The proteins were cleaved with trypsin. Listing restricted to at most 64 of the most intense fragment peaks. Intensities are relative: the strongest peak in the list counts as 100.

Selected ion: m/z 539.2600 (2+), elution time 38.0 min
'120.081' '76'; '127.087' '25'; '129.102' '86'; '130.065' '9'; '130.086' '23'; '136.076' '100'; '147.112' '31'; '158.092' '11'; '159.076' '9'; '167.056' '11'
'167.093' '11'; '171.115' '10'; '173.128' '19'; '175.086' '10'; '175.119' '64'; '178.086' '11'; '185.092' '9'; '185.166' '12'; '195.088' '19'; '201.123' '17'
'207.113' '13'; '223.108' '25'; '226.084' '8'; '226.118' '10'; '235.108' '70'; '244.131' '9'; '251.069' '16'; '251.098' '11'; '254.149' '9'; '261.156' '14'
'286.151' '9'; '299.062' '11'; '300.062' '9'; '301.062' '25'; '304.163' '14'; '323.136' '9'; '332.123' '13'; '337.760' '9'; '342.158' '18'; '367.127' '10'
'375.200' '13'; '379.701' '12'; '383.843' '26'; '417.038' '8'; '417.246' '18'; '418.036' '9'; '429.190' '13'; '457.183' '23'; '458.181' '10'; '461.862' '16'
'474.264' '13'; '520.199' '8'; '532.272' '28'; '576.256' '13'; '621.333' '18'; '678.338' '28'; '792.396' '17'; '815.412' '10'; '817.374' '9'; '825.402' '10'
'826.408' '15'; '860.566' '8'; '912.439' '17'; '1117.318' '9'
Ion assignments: 129.102 y1-H2O+, 120.081 imm F, 235.108 a2+, 147.112 y1+, 457.183 b4+, 130.086 y1-NH3+, 621.333 y5+, 342.158 internal FGH, 261.156 y2+, 474.264 y4+, 429.190 a4+, 375.200 y3+, 379.701 y6++, 815.412 y7+, 244.131 y2-NH3+, 817.374 b7+
Possible identities:
1) DFGHFVNNK, 99%
Molecular formula: C49H68N14O14; Monoisotopic mass: 1076.5039 Da; Precursor mass error: +1.4 ppm; Intensity explained: 36%; Bond coverage: 7 of 8; Source protein: Retinaldehyde dehydrogenase (PTSG_11163, F2USL7); Position in protein: 99-107; Stretches of unproven order: D1-F2